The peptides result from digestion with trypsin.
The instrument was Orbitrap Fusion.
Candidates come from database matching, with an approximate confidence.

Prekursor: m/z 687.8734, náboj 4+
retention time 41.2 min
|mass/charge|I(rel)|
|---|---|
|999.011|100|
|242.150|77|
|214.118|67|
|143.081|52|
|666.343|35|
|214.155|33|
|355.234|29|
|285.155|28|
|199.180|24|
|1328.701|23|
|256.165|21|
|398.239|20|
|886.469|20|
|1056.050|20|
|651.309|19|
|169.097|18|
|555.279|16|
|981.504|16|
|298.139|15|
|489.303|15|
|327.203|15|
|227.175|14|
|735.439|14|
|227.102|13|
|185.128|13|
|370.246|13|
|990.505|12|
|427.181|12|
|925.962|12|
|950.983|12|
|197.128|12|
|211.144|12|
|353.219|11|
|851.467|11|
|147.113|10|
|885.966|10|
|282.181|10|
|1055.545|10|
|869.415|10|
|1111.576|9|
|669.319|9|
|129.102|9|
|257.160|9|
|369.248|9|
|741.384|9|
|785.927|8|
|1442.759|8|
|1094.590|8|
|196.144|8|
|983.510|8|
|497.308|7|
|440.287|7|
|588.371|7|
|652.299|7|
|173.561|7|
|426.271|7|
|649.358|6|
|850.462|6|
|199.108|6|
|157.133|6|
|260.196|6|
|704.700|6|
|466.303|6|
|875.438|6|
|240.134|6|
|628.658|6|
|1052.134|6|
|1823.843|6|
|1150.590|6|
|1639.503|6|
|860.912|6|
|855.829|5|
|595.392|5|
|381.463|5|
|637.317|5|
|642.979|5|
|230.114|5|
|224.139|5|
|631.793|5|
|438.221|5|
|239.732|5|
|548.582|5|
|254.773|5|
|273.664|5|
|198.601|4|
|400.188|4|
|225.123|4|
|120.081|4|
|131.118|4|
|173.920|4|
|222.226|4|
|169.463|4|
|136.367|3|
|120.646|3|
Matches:
  AAAALLQIPEAEKNPHLMDFVTQIK, very high, 99%
Modifications: none
Chemical formula: C124H202N32O36S
Monoisotopic mass: 2747.4680 Da
Precursor mass error: -1.3 ppm
Share of listed intensity explained: 54%
Backbone bonds with an ion: 17 of 24
Measured neutral mass: 2747.464 Da
Order not fixed by the main ion series: L6-Q7, P9-E10, A11-E12, K13-N14, P15-H16, T22-Q23
Annotation: imm(F) 120.081; y(1)-H2O 129.102; b(2) 143.081; y(1) 147.113; b(3) 214.118; int(AAL) 256.165; a(4) 257.160; y(2) 260.196; b(4) 285.155; int(PEA) 298.139; int(AAAL) 327.203; int(LLQ) 355.234; int(AALL) 369.248; y(3)-H2O 370.246; b(5) 398.239; int(ALLQ) 426.271; int(PEAE) 427.181; y(4) 489.303; int(PEAEK) 555.279; y(5) 588.371; y(17)+++ 666.343; int(PEAEKN) 669.319; y(6) 735.439; y(13)++ 785.927; y(7) 850.462; y(15)++ 885.966; y(15)++ iso1 886.469; y(8) 981.504; y(17)-NH3++ 990.505; y(17)++ 999.011; y(18)++ 1055.545; y(18)++ iso1 1056.050; y(9) 1094.590; y(11) 1328.701